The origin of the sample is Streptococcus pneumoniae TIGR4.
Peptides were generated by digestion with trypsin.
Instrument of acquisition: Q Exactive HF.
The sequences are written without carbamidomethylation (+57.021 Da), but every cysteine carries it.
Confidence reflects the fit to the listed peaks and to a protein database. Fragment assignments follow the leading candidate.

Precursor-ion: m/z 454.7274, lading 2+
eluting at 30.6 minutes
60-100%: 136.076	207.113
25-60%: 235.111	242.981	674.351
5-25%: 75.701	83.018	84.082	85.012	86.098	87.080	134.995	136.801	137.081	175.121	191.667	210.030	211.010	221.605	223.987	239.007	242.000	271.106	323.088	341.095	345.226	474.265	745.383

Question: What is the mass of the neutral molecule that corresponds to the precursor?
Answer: In daltons, 907.440, from (m/z − 1.00728) × 2.

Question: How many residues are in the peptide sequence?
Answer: Residues: 8.

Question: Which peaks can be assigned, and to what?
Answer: 175.121 = y1 +R | 345.226 = y3 +GL | 474.265 = y4 +E | 674.351 = y6 +AE | 745.383 = y7 +A | 235.111 = b2 +YA | 207.113 = a2 | 86.098 = immonium L/I | 136.076 = immonium Y

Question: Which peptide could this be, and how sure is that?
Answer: YAAEEGLR
Posterior probability: 99%

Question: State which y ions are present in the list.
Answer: y1, y3, y4, y6 and y7.

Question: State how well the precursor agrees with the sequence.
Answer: Error +0.3 ppm vs. calculated m/z 454.7272.